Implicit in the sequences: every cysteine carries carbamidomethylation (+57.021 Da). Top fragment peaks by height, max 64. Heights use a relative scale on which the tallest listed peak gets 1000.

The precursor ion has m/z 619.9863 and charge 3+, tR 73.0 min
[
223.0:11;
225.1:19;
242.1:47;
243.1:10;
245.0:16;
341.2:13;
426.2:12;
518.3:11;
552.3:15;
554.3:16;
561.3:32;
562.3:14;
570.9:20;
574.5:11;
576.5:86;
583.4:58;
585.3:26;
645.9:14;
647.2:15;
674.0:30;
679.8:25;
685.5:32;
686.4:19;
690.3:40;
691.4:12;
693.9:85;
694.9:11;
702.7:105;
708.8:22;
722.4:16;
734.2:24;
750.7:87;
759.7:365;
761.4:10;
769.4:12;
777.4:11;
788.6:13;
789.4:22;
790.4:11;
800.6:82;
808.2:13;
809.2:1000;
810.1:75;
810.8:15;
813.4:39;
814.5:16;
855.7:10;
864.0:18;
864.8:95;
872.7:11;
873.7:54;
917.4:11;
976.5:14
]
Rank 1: IQVNGGSVADKVEWARE
Reliability: firm
Not ruled out: n/a
Modifications: none
Molecular formula: C80H128N24O27
Mass error: -0.5 ppm
Intensity explained: 65%
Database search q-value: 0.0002
Stretches of unproven order: I1-Q2, G6-K11, W14-E17
Identified fragments: 561.3 (y4) | 690.3 (y5) | 789.4 (y6) | 674.0 (y12²⁺) | 702.7 (y13²⁺) | 759.7 (y14²⁺) | 809.2 (y15²⁺) | 242.1 (b2) | 864.8 (y16-NH3²⁺) | 750.7 (y14-H2O²⁺ or y14-NH3²⁺) | 562.3 (y4+i) | 691.4 (y5+i) | 790.4 (y6+i)

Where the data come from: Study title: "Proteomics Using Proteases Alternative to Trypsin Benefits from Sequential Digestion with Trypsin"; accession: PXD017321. Sample source (organism): Schizosaccharomyces pombe OY26. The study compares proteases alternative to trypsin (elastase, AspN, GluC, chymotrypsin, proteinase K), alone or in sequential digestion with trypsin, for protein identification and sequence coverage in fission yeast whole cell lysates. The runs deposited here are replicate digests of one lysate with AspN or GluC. Recorded for this sample: strain: oy26; material: whole cell lysate; extract: in-gel digest with GluC. For digestion, Glu-C was used. Spectra were recorded on LTQ Orbitrap Elite using CID fragmentation. Fragments were measured at unit resolution, so match them within 0.5 m/z.